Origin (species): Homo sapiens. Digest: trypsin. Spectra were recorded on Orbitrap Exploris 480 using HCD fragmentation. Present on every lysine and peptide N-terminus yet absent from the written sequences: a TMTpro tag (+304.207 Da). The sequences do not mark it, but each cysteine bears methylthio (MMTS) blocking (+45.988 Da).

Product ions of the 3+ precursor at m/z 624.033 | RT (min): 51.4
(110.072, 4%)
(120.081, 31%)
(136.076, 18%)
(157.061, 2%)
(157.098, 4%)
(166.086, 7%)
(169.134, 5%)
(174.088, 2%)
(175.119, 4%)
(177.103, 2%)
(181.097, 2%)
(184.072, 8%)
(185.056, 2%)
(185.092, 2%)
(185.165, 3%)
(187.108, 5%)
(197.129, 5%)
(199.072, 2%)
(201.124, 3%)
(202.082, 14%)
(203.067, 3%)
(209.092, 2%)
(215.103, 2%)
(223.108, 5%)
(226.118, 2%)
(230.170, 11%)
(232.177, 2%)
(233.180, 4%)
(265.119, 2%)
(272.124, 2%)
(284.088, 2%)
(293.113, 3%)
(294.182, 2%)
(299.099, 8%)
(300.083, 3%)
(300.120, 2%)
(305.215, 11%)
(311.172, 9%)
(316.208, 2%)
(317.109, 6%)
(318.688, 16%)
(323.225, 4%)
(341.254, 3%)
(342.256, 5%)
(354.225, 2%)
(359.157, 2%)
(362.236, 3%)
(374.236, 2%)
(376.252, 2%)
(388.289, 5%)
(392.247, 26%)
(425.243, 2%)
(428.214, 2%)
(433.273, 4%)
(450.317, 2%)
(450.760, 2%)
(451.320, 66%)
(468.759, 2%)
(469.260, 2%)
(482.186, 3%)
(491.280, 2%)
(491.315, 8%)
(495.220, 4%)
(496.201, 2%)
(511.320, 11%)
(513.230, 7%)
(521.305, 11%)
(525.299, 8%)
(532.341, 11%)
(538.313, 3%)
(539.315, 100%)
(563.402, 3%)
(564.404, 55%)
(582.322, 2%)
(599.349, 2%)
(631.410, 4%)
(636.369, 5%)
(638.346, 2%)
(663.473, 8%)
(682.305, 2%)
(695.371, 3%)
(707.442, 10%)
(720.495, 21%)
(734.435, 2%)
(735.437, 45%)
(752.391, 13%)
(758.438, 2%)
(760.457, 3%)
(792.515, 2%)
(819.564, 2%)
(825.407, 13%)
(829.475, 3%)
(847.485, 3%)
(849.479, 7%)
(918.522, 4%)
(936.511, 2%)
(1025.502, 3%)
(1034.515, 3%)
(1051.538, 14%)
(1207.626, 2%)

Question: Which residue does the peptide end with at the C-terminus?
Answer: Lysine, i.e. K.

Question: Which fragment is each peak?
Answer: 539.315: b2, 451.320: y1, 564.404: y2, 735.437: b4, 120.081: F immonium, 392.247: b1, 720.495: y4, 1051.538: b7, 202.082: NS internal, 305.215: intact tag, 511.320: y7^2, 521.305: b2-18, 707.442: a4, 311.172: PVN internal, 663.473: y3, 184.072: NS-18 internal, 299.099: NSD-18 internal, 849.479: b5, 513.230: PVNSD internal, 317.109: NSD internal, 169.134: PV-28 internal, 636.369: b3, 197.129: PV internal, 187.108: DV-28 internal, 157.098: VG internal, 1034.515: b7-17, 203.067: SD internal, 359.157: SDVG internal, 936.511: b6, 819.564: y5, 185.056: SD-18 internal, 1207.626: b9, 272.124: DVG internal, 174.088: NS-28 internal, 215.103: DV internal

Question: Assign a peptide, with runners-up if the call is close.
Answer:
  SFPVNSDVGVLK (0.99)

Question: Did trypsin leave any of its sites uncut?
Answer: The peptide contains none.

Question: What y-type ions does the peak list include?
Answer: y1, y2, y3, y4, y5 and y7.

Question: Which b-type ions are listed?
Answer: b1, b2, b3, b4, b5, b6, b7 and b9.

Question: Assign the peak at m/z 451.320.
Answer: Ion y1 is the peak at m/z 451.320: the last residue (K), charge 1+.